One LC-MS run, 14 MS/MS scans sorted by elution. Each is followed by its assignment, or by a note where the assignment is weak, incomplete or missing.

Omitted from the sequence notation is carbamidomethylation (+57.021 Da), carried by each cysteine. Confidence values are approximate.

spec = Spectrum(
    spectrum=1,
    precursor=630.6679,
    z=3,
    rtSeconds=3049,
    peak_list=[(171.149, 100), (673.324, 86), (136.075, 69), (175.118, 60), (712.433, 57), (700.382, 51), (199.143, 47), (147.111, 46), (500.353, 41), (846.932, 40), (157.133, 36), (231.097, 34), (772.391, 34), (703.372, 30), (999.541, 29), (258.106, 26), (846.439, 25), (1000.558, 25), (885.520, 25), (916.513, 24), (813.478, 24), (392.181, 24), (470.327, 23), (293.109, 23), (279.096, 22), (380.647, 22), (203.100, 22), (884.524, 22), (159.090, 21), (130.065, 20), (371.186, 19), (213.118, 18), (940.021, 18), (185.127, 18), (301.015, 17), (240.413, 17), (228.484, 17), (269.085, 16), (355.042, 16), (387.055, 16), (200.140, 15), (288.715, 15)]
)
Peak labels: 175.118 y1+ +R; 500.353 y4+ +LLV; 712.433 y6+ +PD; 813.478 y7+ +T; 884.524 y8+ +A; 999.541 y9+ +D; 700.382 y14++; 846.439 y16++ +YE; 199.143 b2+ +VV; 171.149 a2+; 392.181 int. VYE; 136.075 Y immonium; 885.520 y8+ iso1
Sequence: VVYEGGGTKDATPDLLVR
Assignment confidence: 90%
Calculated monoisotopic mass: 1888.9894 Da; Backbone bonds with an ion: 8 of 17

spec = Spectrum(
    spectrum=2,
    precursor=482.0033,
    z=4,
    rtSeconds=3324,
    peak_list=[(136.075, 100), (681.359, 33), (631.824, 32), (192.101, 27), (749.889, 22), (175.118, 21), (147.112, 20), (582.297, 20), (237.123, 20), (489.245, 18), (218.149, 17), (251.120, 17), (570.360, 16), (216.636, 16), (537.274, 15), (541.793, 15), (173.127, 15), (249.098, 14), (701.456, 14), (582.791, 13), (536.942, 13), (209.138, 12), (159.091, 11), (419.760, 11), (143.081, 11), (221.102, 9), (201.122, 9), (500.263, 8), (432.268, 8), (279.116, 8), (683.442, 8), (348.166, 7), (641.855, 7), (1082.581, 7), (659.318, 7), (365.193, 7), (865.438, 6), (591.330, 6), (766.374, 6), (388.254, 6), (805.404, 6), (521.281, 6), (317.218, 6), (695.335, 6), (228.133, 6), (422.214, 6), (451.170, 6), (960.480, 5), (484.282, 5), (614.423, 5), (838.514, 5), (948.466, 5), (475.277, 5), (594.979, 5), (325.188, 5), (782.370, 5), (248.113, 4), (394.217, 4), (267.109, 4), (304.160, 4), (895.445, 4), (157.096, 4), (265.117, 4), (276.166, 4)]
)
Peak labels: 175.118 y1+ +R; 432.268 y3+ +TR; 216.636 y3++; 489.245 y8++; 582.297 y9++ +W; 631.824 y10++ +V; 681.359 y11++ +V; 749.889 y12++ +H; 500.263 y12+++; 594.979 y15+++ +GVQ; 143.081 b2+ +AA; 659.318 y5-NH3+; 960.480 y8-NH3+; 805.404 y13-NH3++; 228.133 int. AGV; 365.193 int. VQH; 422.214 int. GVQH; 159.091 W immonium
Sequence: AAGVQHVVWSTLEDTRR
Assignment confidence: 99%
Calculated monoisotopic mass: 1923.9915 Da; Backbone bonds with an ion: 8 of 16

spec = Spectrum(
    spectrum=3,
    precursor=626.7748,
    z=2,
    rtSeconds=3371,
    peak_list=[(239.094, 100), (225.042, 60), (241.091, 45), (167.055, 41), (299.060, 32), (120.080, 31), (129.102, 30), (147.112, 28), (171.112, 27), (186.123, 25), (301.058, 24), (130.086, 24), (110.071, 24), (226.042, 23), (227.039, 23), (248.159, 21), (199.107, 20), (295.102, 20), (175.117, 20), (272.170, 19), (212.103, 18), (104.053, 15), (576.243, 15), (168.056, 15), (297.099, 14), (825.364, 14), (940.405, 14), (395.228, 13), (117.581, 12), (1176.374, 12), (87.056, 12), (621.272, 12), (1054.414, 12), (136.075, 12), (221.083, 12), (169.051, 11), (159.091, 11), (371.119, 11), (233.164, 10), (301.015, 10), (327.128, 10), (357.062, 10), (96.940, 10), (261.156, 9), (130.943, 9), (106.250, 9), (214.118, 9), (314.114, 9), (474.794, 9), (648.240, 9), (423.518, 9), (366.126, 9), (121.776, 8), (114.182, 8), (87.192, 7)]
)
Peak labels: 147.112 y1+ +K; 248.159 y2+ +T; 395.228 y3+ +F; 825.364 y6+ +WED; 940.405 y7+ +D; 576.243 y9++ +PN; 199.107 b2+ +TP; 129.102 y1-H2O+; 130.086 y1-NH3+; 171.112 a2+; 327.128 int. PND; 87.056 N immonium; 120.080 F immonium; 159.091 W immonium
Sequence: TPNDWEDFTK
Assignment confidence: 99%
Calculated monoisotopic mass: 1251.5408 Da; Backbone bonds with an ion: 7 of 9

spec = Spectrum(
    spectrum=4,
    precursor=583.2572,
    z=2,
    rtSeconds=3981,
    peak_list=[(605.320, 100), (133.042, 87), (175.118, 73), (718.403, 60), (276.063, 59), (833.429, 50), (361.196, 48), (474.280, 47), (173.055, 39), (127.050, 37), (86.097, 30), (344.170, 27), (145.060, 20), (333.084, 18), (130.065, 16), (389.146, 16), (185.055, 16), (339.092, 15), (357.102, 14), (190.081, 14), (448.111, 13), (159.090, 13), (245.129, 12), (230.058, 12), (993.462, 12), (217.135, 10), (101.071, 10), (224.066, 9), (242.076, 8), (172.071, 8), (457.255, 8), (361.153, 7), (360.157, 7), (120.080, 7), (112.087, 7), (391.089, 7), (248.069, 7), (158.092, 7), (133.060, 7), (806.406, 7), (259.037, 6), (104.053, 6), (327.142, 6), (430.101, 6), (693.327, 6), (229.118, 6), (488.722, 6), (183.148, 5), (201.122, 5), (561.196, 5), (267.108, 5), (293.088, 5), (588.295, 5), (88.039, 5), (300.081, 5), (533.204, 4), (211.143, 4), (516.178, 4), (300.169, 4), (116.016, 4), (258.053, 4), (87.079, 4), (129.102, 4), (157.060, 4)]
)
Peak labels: 175.118 y1+ +R; 361.196 y2+ +W; 474.280 y3+ +L; 605.320 y4+ +M; 718.403 y5+ +I; 833.429 y6+ +D; 993.462 y7+ +C; 173.055 b2+ +GD; 333.084 b3+ +C; 448.111 b4+ +D; 561.196 b5+ +I; 158.092 y1-NH3+; 344.170 y2-NH3+; 457.255 y3-NH3+; 588.295 y4-NH3+; 488.722 y7-NH3++; 430.101 b4-H2O+; 145.060 a2+; 201.122 int. DI-CO; 217.135 int. IM-CO; 229.118 int. DI; 245.129 int. IM; 248.069 int. DC-CO; 276.063 int. DC; 300.169 int. LW; 360.157 int. DIM; 389.146 int. CDI; 391.089 int. DCD; 86.097 L/I immonium; 88.039 D immonium; 104.053 M immonium; 112.087 R-NH3 immonium; 133.042 C(cam) immonium; 159.090 W immonium
Sequence: GDCDIMLWR
Assignment confidence: 99%
Calculated monoisotopic mass: 1164.5056 Da; Backbone bonds with an ion: 7 of 8

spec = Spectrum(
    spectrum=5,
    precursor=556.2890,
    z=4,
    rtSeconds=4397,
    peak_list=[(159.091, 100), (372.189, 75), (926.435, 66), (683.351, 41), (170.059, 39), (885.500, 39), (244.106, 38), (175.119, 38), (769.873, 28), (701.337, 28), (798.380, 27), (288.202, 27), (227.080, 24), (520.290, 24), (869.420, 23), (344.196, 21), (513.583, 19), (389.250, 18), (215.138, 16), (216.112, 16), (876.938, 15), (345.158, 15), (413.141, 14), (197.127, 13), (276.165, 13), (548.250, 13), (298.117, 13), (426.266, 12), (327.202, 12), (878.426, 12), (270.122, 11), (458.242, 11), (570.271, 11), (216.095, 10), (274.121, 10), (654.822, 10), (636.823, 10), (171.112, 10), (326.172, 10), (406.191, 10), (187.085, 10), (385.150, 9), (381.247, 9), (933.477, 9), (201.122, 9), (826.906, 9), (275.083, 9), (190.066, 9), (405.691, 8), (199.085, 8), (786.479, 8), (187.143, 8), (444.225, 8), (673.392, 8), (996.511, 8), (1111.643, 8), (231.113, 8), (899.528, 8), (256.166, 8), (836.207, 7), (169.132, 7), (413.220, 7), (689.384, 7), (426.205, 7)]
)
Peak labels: 175.119 y1+ +R; 288.202 y2+ +L; 636.823 y10++; 701.337 y11++ +E; 769.873 y12++ +H; 513.583 y12+++; 876.938 y14++ +TL; 933.477 y15++ +L; 171.112 b2+ +LG; 683.351 b17+++; 996.511 y8-NH3+; 458.242 int. GWLT; 159.091 W immonium
Sequence: LGWLTLHEQMPERVDELR
Assignment confidence: 90%
Calculated monoisotopic mass: 2221.1314 Da; Backbone bonds with an ion: 8 of 17

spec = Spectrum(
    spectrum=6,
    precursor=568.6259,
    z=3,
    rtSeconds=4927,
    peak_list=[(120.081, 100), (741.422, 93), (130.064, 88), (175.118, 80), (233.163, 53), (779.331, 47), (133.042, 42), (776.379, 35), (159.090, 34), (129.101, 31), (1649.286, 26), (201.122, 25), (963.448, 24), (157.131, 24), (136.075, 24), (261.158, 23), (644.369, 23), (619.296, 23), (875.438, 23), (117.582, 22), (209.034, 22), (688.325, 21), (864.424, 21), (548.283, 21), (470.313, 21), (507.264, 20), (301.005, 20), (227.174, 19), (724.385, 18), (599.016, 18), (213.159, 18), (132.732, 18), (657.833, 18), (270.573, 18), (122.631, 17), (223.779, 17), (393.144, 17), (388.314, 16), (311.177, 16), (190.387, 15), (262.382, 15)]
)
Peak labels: 175.118 y1+ +R; 644.369 y5+; 741.422 y6+ +P; 619.296 b4+; 779.331 b5+ +C; 963.448 b7+ +LA; 120.081 F immonium; 133.042 C(cam) immonium; 159.090 W immonium
Sequence: RWEFCLAPNELLR
Assignment confidence: 90%
Calculated monoisotopic mass: 1702.8613 Da; Backbone bonds with an ion: 5 of 12

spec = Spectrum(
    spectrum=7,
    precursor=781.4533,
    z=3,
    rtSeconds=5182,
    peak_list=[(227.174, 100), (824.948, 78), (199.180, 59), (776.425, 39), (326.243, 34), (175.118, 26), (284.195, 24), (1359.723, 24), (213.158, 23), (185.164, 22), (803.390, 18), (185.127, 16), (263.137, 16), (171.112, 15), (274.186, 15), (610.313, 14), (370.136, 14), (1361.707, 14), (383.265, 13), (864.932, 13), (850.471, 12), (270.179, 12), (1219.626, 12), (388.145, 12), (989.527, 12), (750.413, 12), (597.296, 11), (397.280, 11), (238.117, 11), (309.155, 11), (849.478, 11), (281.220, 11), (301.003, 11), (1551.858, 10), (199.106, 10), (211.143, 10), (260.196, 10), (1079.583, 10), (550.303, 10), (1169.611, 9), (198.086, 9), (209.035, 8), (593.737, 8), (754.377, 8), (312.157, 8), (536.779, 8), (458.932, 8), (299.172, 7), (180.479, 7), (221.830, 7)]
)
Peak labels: 260.196 y2+ +LK; 1551.858 y15+; 776.425 y15++; 824.948 y16++ +P; 227.174 b2+ +IL; 326.243 b3+ +V; 199.180 a2+; 270.179 int. VIG; 284.195 int. AVL; 383.265 int. LVIG
Sequence: ILVIGPTPPPFHGVSVATEAVLK
Assignment confidence: 60%
Next best: something unlisted, 40%

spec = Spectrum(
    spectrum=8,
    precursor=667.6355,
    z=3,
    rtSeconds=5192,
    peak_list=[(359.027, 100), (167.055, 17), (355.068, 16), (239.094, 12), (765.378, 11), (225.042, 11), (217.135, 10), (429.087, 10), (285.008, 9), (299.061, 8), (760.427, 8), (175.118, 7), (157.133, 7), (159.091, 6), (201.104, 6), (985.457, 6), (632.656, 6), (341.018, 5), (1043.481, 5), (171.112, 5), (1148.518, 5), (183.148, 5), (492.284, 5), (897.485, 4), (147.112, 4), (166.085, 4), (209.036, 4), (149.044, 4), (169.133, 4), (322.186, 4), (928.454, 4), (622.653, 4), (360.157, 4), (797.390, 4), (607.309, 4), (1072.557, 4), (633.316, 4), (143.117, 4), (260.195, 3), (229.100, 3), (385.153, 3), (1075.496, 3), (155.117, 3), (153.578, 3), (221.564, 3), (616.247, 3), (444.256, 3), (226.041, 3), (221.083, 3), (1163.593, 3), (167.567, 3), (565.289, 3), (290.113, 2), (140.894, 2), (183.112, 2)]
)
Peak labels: 147.112 y1+ +K; 260.195 y2+ +L; 492.284 y4+ +TM; 607.309 y5+ +D; 765.378 y7+ +SA; 985.457 y9+ +GY; 1148.518 y10+ +Y; 360.157 b3+ +MLD; 217.135 a2+
Sequence: MLDASSTFYGYSADTMLK
Assignment confidence: 90%
Calculated monoisotopic mass: 1999.8907 Da; Backbone bonds with an ion: 8 of 17

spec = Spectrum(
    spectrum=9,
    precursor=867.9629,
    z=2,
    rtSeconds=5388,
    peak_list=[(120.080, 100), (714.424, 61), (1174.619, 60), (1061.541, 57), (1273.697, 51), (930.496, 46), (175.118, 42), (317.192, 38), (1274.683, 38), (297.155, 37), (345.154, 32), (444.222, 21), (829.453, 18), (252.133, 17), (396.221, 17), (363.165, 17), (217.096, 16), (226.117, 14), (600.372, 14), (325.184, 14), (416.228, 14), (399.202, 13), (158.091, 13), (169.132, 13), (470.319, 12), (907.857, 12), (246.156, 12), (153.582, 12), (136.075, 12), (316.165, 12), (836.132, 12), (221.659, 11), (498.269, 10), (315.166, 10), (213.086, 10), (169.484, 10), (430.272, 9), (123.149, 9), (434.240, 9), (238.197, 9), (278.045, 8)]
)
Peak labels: 175.118 y1+ +R; 246.156 y2+ +A; 317.192 y3+ +A; 430.272 y4+ +I; 600.372 y6+ +GL; 714.424 y7+ +N; 829.453 y8+ +D; 930.496 y9+ +T; 1061.541 y10+ +M; 1174.619 y11+ +L; 1273.697 y12+ +V; 363.165 b4+; 158.091 y1-NH3+; 345.154 b4-H2O+; 444.222 b5-H2O+; 120.080 F immonium
Sequence: GAFSVVLMTDNGLIAAR
Assignment confidence: 99%
Calculated monoisotopic mass: 1733.9134 Da; Backbone bonds with an ion: 12 of 16

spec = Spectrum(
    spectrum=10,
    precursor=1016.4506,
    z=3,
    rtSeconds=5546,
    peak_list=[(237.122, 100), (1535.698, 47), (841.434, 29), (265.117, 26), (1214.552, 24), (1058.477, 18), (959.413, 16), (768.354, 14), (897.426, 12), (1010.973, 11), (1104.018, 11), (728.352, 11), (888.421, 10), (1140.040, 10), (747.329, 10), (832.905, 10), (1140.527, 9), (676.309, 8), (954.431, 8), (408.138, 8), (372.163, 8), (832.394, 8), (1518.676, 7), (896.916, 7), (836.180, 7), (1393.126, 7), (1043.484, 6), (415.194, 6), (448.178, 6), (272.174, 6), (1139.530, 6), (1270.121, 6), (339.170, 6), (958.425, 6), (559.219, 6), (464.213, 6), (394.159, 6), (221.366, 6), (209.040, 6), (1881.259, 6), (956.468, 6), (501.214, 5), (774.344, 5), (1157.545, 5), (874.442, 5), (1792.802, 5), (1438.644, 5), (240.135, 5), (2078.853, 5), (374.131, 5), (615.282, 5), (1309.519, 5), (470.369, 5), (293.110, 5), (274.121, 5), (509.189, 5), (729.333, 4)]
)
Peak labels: 728.352 y5+; 841.434 y6+ +L; 956.468 y7+ +D; 1043.484 y8+ +S; 1157.545 y9+ +N; 1214.552 y10+ +G; 676.309 y11++ +H; 1438.644 y12+ +S; 1535.698 y13+ +P; 768.354 y13++; 832.394 y14++ +K; 896.916 y15++ +E; 954.431 y16++ +D; 1010.973 y17++ +L; 1104.018 y18++ +W; 1139.530 y19++ +A; 265.117 b2+ +TY; 394.159 b3+ +E; 509.189 b4+ +D; 1140.527 y9-NH3+; 1518.676 y13-NH3+; 888.421 y15-NH3++; 237.122 a2+; 293.110 int. YE; 372.163 int. NAW; 374.131 int. GNSD; 408.138 int. YED; 415.194 int. WLD; 448.178 int. DFNA; 1140.040 y19++ iso1
Sequence: TYEDFNAWLDEKPSHGNSDLGFYWR
Assignment confidence: 99%
Calculated monoisotopic mass: 3046.3522 Da; Backbone bonds with an ion: 18 of 24

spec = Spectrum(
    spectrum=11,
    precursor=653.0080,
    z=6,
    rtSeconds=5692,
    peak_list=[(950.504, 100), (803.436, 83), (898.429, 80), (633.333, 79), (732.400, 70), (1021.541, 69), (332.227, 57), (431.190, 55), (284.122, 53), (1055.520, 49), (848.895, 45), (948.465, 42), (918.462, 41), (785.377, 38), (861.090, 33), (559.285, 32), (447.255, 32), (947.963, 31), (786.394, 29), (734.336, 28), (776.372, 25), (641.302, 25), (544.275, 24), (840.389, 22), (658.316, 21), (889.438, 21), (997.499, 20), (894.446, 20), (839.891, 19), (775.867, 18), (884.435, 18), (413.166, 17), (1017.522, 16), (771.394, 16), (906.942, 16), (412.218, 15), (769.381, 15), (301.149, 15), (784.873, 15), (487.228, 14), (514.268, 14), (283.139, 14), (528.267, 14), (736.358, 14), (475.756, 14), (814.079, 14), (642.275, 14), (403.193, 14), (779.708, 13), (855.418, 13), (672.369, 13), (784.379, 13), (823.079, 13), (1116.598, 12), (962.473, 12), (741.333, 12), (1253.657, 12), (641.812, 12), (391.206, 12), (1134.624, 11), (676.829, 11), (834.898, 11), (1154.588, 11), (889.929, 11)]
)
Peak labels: 332.227 y3+ +GKK; 447.255 y4+ +D; 633.333 y5+ +W; 732.400 y6+ +V; 803.436 y7+ +A; 950.504 y8+ +F; 475.756 y8++; 1021.541 y9+ +A; 1134.624 y10+ +I; 1116.598 b10+; 1253.657 b11+ +H; 947.963 b17++; 997.499 b18++ +V; 672.369 y12-H2O++; 284.122 int. PGE; 301.149 int. DGK; 391.206 int. FSR; 412.218 int. KPGE; 413.166 int. PEAD; 431.190 int. PGEF; 487.228 int. WDGK; 528.267 int. PLTTD; 544.275 int. PGEFI; 658.316 int. PGEFIN; 948.465 b17++ iso1
Sequence: VVFSRPLTTDHPEADTQVKPGEFINIAFAVWDGKK
Assignment confidence: 90%
Calculated monoisotopic mass: 3912.0210 Da; Backbone bonds with an ion: 12 of 34

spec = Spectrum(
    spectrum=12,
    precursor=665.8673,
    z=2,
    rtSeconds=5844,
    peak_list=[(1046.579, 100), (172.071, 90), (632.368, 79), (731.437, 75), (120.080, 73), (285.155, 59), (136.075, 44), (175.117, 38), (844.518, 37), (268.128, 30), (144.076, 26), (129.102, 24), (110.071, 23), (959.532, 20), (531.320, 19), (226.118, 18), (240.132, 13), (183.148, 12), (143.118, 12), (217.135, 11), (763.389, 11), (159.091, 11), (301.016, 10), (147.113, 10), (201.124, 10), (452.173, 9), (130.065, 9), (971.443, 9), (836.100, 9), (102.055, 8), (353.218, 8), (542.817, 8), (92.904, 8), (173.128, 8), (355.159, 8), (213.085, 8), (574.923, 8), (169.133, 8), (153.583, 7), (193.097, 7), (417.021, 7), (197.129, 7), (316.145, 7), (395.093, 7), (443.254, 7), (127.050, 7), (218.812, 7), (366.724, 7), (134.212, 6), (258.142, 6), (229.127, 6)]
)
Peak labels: 175.117 y1+ +R; 531.320 y5+; 632.368 y6+ +T; 731.437 y7+ +V; 844.518 y8+ +L; 1046.579 y10+ +SD; 172.071 b2+ +NG; 285.155 b3+ +L; 229.127 y2-NH3+; 443.254 y4-NH3+; 268.128 b3-NH3+; 355.159 b4-NH3+; 144.076 a2+; 173.128 int. LS-CO; 201.124 int. LS; 240.132 int. GLS-H2O; 258.142 int. GLS
Sequence: NGLSDLVTALTAR
Assignment confidence: 99%
Calculated monoisotopic mass: 1329.7252 Da; Backbone bonds with an ion: 7 of 12

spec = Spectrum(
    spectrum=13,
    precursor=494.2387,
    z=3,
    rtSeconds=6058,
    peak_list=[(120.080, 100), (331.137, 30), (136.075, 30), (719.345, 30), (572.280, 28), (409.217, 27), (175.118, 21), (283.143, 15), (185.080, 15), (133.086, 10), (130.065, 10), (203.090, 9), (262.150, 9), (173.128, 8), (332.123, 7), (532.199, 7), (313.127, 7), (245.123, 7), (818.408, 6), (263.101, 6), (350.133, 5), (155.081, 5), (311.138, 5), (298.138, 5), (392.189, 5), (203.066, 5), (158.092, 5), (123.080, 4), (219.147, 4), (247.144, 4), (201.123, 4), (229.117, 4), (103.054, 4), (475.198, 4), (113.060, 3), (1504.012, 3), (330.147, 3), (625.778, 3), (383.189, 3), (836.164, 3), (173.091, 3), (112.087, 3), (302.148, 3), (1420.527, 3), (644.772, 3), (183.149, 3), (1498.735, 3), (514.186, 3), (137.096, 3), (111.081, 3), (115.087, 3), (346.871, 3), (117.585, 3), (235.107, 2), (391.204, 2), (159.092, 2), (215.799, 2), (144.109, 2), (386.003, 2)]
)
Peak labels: 175.118 y1+ +R; 262.150 y2+ +S; 409.217 y3+ +F; 572.280 y4+ +Y; 719.345 y5+ +F; 818.408 y6+ +V; 158.092 y1-NH3+; 245.123 y2-NH3+; 391.204 y3-H2O+; 392.189 y3-NH3+; 330.147 b3-H2O+; 532.199 b5-H2O+; 173.091 a2+; 173.128 int. SL-CO; 201.123 int. SL; 203.066 int. DS; 219.147 int. VF-CO; 235.107 int. FS; 247.144 int. VF; 263.101 int. FD; 283.143 int. FY-CO; 311.138 int. FY; 332.123 int. FDS-H2O; 350.133 int. FDS; 112.087 R-NH3 immonium; 120.080 F immonium; 136.075 Y immonium
Sequence: EAFDSLVFYFSR
Assignment confidence: 99%
Calculated monoisotopic mass: 1479.7034 Da; Backbone bonds with an ion: 6 of 11

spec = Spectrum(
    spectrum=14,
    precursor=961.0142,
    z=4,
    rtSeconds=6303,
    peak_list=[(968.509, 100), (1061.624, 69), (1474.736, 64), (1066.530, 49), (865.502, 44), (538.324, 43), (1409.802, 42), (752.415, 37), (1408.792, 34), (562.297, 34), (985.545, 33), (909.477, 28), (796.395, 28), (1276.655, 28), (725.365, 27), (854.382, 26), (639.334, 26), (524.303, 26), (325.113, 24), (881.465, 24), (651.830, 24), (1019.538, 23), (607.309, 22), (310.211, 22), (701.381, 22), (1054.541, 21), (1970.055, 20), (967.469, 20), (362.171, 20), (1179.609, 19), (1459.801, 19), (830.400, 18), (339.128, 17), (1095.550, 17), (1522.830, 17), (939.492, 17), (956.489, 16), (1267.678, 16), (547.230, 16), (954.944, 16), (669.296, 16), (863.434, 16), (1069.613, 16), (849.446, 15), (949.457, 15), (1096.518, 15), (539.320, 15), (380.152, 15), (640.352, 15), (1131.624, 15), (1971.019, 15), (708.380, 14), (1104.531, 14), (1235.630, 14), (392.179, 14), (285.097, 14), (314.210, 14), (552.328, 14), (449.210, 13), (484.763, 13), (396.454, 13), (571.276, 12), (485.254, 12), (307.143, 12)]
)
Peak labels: 524.303 y4+; 639.334 y5+ +D; 752.415 y6+ +L; 865.502 y7+ +L; 1061.624 y9+ +PV; 1408.792 y12+ +YAL; 1970.055 y17+; 985.545 y17++; 1267.678 y22++; 968.509 y25+++ +QIQ; 314.210 b3+ +VLT; 881.465 b8+; 1066.530 b10+ +GQ; 1179.609 b11+ +I; 863.434 b8-H2O+; 956.489 parent-H2O++++; 310.211 int. LPV; 392.179 int. LDY; 449.210 int. PVDH; 538.324 int. PVLLD; 562.297 int. PVDHL; 701.381 int. PVLLDY; 1409.802 y12+ iso1
Sequence: VLTMDLHAGQIQGFFNVPVDHLYALPVLLDYITK
Assignment confidence: 90%
Calculated monoisotopic mass: 3840.0324 Da; Backbone bonds with an ion: 13 of 33

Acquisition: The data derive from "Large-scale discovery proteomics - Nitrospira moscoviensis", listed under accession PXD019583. Organism of origin: Nitrospira moscoviensis. Proteolytic enzyme: trypsin. Tandem mass spectra were obtained on Q Exactive.